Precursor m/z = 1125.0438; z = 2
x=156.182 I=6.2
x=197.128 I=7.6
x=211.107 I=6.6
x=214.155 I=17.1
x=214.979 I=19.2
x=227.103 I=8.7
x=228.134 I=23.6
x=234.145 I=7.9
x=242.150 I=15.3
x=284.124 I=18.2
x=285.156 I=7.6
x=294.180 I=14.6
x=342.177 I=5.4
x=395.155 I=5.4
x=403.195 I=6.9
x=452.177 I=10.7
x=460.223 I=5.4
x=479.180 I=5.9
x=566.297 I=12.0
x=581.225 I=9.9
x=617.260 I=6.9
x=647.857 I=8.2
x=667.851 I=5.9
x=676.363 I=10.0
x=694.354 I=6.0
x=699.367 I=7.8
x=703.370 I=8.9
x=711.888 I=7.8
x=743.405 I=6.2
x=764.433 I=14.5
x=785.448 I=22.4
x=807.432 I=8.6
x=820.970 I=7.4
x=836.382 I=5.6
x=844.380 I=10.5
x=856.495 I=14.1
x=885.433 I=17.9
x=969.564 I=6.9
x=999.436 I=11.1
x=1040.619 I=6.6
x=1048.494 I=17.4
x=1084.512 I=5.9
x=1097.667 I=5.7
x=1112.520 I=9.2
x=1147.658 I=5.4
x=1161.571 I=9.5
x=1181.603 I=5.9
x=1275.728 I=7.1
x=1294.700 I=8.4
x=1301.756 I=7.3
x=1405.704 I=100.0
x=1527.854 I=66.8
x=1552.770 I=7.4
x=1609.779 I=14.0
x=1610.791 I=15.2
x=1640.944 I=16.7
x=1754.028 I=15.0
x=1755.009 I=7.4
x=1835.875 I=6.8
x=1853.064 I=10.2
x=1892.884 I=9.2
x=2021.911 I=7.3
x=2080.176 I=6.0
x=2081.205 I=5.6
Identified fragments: y2 at 294.180, y5 at 699.367, y7 at 885.433, y8 at 1048.494, y9 at 1161.571, y11 at 1405.704, y12 at 1552.770, y13 at 1609.779, y15 at 1835.875, y16 at 1892.884, b2 at 228.134, b8 at 844.380, y11-H2O^2 at 694.354, b2-NH3 at 211.107, internal-EGP at 284.124, y13 13C at 1610.791
Likeliest peptide: VQEGPEGFPFLYGEEYIFK
Match probability: 99%
Runners-up: n/a
Formula: C109H149N21O31 | Monoisotopic mass: 2248.0728 Da | Intensity explained: 37% | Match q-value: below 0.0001 | From protein: Uncharacterized protein (Esi_0949_0001, D7G946) | Protein positions: 165-183

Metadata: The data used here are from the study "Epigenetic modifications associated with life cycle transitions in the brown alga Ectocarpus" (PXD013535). Source organism: Ectocarpus siliculosus. The proteins were cleaved with trypsin. The instrument was Q Exactive HF-X, and the fragmentation method was HCD.